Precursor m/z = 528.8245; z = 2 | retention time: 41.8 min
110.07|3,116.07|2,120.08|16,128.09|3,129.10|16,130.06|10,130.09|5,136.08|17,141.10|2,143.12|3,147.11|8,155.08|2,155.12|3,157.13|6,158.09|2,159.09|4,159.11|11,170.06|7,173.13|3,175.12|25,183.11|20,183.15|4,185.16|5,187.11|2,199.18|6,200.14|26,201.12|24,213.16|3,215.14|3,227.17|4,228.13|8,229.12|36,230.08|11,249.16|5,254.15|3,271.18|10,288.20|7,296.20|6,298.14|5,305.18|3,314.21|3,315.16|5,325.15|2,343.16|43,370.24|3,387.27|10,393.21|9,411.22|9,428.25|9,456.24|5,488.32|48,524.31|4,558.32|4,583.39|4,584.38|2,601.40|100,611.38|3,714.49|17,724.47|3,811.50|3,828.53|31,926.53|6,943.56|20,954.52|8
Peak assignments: 175.12 y1 +R, 288.20 y2 +I, 387.27 y3 +V, 488.32 y4 +T, 601.40 y5 +L, 714.49 y6 +I, 828.53 y7 +N, 943.56 y8 +D, 229.12 b2 +LD, 343.16 b3 +N, 456.24 b4 +I, 158.09 y1-NH3, 271.18 y2-NH3, 370.24 y3-NH3, 583.39 y5-H2O, 584.38 y5-NH3, 811.50 y7-NH3, 926.53 y8-NH3, 325.15 b3-H2O, 201.12 a2, 315.16 a3, 428.25 a4, 185.16 internal-VI-CO, 199.18 internal-IL-CO, 200.14 internal-NI-CO, 213.16 internal-VI, 215.14 internal-LT, 227.17 internal-IL, 228.13 internal-NI, 230.08 internal-DN, 296.20 internal-LTV-H2O, 314.21 internal-LTV
Call: LDNILTVIR (confident, 99%)
Modified residues: none
Molecular formula: C47H85N13O14
Theoretical neutral mass: 1055.6339 Da
Backbone bonds with an ion: 8 of 8
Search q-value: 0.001
Order not shown by the fragments: none

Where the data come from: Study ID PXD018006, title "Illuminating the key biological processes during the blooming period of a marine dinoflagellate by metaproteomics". The sample material stems from Prorocentrum donghaiense. The proteins underwent trypsin digestion. Measured on Q Exactive HF (HCD).